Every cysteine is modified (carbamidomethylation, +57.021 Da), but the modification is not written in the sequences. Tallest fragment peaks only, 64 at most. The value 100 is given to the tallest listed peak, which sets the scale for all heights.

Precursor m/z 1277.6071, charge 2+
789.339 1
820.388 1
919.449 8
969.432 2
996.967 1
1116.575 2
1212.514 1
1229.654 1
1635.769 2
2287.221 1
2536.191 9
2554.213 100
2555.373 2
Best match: LATEFSGNVPVLNAGDGSNQHPTQT
Match confidence: possible
Annotation:
2554.213 prec
919.449 b9
1635.769 y16
969.432 y9
1212.514 y12
996.967 y20²⁺
820.388 b8

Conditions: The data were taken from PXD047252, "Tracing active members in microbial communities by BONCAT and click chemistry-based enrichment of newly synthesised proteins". Species listed for the study: Saccharomyces cerevisiae and Escherichia coli str. K-12 substr. W3110. Conditions of this sample: extract: newly synthesised protein eluate (amino acid-blocked streptavidin beads). The digestion used trypsin. For these measurements the instrument was Bruker Daltonics timsTOF series.